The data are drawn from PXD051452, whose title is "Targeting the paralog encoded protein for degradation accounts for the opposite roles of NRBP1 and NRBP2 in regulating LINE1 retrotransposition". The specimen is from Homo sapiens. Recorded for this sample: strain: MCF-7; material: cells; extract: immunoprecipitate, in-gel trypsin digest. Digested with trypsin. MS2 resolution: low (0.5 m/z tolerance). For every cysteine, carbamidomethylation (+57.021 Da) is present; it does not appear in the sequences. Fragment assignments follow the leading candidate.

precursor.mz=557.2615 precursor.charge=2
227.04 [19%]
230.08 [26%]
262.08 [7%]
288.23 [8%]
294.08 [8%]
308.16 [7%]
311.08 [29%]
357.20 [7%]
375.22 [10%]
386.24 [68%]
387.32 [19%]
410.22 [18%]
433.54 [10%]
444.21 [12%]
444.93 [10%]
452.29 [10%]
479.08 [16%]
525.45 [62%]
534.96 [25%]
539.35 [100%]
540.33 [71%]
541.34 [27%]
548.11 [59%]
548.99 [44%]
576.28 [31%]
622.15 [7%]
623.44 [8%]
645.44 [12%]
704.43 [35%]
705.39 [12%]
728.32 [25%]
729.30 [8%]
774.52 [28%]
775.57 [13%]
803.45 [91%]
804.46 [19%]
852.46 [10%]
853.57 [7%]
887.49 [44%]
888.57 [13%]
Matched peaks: 386.24 [y4]; 576.28 [y5 +W[Trp->Kynurenin]]; 704.43 [y6 +Q]; 803.45 [y7 +V]; 311.08 [b2 +YM[Oxidation]]; 410.22 [b3 +V]; 728.32 [b5 +QW[Trp->Kynurenin]]; 294.08 [b2-NH3]; 548.11 [prec-H2O^2+]; 387.32 [y4 isotope]; 705.39 [y6 isotope]; 729.30 [b5 isotope]; 804.46 [y7 isotope]
Top candidate: YM[Oxidation]VQW[Trp->Kynurenin]PGGR [90%]
Modifications: oxidation on M2 and oxidation to kynurenine on W5
Monoisotopic mass: 1112.5073 Da
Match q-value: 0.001
Organism: Homo sapiens
Precursor neutral mass: 1112.508 Da